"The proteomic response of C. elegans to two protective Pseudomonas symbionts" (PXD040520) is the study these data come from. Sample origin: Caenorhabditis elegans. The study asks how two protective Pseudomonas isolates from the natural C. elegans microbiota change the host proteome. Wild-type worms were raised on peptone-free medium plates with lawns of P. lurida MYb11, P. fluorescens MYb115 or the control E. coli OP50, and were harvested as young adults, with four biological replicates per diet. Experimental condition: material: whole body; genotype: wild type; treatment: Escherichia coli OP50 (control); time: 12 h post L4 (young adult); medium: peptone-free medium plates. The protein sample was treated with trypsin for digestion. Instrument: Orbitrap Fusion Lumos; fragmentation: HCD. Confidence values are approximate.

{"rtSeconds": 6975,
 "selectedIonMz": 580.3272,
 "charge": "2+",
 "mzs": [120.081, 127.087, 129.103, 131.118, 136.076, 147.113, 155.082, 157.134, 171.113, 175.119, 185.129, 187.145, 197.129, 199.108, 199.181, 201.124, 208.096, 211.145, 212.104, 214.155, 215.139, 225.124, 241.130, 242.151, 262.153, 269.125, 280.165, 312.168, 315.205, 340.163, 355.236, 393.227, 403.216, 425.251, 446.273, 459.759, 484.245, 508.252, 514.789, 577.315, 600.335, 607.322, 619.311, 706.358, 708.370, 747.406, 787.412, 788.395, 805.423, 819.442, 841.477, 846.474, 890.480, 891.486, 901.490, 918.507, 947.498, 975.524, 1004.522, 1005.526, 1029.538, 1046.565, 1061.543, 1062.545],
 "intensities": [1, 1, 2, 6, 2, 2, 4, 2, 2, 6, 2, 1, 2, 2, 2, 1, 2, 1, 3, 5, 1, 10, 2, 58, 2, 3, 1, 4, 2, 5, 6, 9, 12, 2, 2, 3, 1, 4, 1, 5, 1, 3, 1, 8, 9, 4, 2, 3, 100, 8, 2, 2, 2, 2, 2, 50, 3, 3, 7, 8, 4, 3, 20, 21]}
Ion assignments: y1 (175.119), y3 (393.227), y4 (508.252), y5 (607.322), y6 (708.370), y7 (805.423), y7^2 (403.216), y8 (918.507), y8^2 (459.759), y9 (1046.565), b2 (242.151), b3 (355.236), y7-H2O (787.412), y7-NH3 (788.395), y8-NH3 (901.490), y9-NH3 (1029.538), b2-NH3 (225.124), a2 (214.155), int. PT-CO (171.113), int. PT (199.108), int. TV (201.124), int. LP (211.145), int. PTVDA (484.245), imm. F (120.081)
ID: IQLPTVDAFR (prob. 99%)
Modifications: none
Intensity explained: 66%
Protein match: Omega-3 fatty acid desaturase fat-1 (fat-1, Q9NEQ0)
Protein's organism: Caenorhabditis elegans
Neutral mass: 1158.640 Da
Likely co-fragmented peptide: ALEVFGLDPAK, 2+, precursor 580.32. Ions: y1 (147.113), b2 (185.129), y3 (315.205), y6 (600.335), y7 (747.406), y8 (846.474), y9 (975.524)